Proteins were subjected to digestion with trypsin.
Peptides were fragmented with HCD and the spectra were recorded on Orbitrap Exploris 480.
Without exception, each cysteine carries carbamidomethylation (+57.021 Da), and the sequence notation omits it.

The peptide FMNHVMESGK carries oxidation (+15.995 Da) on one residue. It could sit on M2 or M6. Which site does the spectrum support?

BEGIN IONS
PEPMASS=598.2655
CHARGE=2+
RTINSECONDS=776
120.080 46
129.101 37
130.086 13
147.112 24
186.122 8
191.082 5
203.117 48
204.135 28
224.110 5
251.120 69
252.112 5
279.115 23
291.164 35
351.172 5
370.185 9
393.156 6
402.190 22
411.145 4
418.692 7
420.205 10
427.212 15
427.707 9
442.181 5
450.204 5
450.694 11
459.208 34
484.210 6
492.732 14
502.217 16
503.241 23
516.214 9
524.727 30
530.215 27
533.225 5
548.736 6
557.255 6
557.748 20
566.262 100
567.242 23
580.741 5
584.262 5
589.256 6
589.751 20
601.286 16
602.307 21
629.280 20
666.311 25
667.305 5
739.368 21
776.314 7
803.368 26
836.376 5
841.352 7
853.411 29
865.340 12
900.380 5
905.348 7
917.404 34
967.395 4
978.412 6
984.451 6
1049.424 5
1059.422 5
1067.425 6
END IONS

y(8) 2+ at 459.208, b(4) at 530.215 and y(8) at 917.404: consistent with M6, not with M2. The modification sits at M6, so the peptide is FMNHVM[+15.9949]ESGK.

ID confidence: 99%
Fragment assignments: 147.112 is y(1); 204.135 is y(2); 291.164 is y(3); 420.205 is y(4); 567.242 is y(5); 666.311 is y(6); 803.368 is y(7); 402.190 is y(7) 2+; 917.404 is y(8); 459.208 is y(8) 2+; 524.727 is y(9) 2+; 279.115 is b(2); 393.156 is b(3); 530.215 is b(4); 629.280 is b(5); 776.314 is b(6); 905.348 is b(7); 1049.424 is b(9); 129.101 is y(1)-H2O; 130.086 is y(1)-NH3; 186.122 is y(2)-H2O; 503.241 is y(5)-CH4SO; 602.307 is y(6)-CH4SO; 739.368 is y(7)-CH4SO; 370.185 is y(7)-CH4SO 2+; 853.411 is y(8)-CH4SO; 900.380 is y(8)-NH3; 427.212 is y(8)-CH4SO 2+; 450.204 is y(8)-H2O 2+; 450.694 is y(8)-NH3 2+; 984.451 is y(9)-CH4SO; 492.732 is y(9)-CH4SO 2+; 251.120 is a(2); 502.217 is a(4); 601.286 is a(5); 566.262 is precursor-CH4SO 2+; 589.256 is precursor-H2O 2+; 589.751 is precursor-NH3 2+; 120.080 is imm(F)